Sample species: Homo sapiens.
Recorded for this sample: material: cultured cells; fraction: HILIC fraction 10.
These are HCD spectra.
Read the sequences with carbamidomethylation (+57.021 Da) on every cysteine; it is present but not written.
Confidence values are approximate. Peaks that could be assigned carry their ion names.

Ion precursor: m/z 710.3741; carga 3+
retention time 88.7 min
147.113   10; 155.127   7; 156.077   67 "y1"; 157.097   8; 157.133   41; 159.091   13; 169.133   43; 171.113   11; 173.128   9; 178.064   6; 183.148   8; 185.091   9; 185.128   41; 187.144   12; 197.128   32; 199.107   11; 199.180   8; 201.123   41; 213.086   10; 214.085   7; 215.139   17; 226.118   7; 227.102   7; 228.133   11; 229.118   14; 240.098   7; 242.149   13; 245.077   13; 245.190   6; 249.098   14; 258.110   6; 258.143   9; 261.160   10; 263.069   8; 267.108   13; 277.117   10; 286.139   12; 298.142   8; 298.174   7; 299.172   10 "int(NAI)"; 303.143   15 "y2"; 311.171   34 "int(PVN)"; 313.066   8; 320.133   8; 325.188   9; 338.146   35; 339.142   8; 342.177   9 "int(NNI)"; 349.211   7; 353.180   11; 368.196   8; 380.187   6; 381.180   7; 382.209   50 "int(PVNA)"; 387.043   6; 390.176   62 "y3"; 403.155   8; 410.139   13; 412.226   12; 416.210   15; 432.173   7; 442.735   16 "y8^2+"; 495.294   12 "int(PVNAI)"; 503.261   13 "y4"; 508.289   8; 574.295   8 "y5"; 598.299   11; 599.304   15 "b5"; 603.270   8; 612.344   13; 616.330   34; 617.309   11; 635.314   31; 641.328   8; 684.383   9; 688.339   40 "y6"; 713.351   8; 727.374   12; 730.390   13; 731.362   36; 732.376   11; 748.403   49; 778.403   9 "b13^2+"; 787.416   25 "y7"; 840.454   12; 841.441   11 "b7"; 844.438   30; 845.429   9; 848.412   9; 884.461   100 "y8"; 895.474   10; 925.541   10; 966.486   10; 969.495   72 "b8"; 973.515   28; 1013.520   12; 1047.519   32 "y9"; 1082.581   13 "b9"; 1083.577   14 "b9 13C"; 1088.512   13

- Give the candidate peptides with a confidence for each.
  LKENNIEQIYPVNAISFH
Match confidence: 99%

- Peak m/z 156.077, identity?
  m/z 156.077 is labelled y1, which refers to the last residue (H), charge 1+.

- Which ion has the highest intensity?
  m/z 884.461 is labelled y8, which refers to the last 8 residues (PVNAISFH), charge 1+.

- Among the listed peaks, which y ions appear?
  y1, y2, y3, y4, y5, y6, y7, y8 and y9.